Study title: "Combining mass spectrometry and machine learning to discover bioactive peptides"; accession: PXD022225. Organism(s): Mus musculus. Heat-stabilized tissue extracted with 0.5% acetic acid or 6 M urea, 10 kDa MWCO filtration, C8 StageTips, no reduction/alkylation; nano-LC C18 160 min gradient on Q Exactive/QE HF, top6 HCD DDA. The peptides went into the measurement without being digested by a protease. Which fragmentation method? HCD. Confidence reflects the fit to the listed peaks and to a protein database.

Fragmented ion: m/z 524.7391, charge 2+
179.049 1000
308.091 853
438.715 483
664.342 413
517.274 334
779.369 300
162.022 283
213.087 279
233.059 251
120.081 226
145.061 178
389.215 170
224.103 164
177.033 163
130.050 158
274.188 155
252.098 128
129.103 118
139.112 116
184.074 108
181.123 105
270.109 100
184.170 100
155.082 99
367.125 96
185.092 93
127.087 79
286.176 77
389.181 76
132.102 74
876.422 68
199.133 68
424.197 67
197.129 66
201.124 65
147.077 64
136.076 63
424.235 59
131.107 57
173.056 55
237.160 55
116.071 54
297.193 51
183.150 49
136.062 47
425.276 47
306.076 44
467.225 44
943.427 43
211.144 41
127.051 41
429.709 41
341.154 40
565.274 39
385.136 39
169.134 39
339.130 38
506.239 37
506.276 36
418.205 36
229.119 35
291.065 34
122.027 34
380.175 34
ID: DGPDFQDRV (99%)
Chemical formula: C44H65N13O17; Calculated monoisotopic mass: 1047.4621 Da; Share of listed intensity explained: 34%; Backbone bonds with an ion: 7 of 8; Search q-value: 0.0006; Species: Mus musculus; Observed mass: 1047.464 Da; Residues whose order the peaks leave open: R8-V9
Matched peaks: 120.081 imm F, 145.061 a2, 173.056 b2, 252.098 b3-18, 270.109 b3, 274.188 y2, 367.125 b4-18, 385.136 b4, 389.215 y3, 429.709 y7-18(2+), 438.715 y7(2+), 467.225 y8(2+), 517.274 y4, 664.342 y5, 779.369 y6, 876.422 y7